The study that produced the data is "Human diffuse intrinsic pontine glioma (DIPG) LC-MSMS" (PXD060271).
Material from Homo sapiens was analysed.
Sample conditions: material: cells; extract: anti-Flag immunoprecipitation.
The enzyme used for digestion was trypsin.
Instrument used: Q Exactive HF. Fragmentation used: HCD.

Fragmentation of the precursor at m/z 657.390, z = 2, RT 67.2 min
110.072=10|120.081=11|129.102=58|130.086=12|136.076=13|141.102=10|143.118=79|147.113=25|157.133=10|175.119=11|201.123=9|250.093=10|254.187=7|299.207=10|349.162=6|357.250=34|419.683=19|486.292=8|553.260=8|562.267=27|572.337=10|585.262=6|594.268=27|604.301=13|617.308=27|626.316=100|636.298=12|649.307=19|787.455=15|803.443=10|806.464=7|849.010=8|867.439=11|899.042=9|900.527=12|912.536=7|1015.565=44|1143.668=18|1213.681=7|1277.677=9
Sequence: (+57.02)-IKDLSTIEPLK
Confidence: 75%
Other candidates: (+57.02)-LKDISTLEPLK (15%)
The sequence fits with Ile and with Leu.
What each peak is (top candidate):
| m/z | ion |
|---|---|
| 129.102 | y1-H2O |
| 130.086 | y1-NH3 |
| 143.118 | a1 |
| 147.113 | y1 |
| 299.207 | b2 |
| 357.250 | y3 |
| 486.292 | y4 |
| 572.337 | y10²⁺ |
| 787.455 | y7 |
| 1015.565 | y9 |
| 1143.668 | y10 |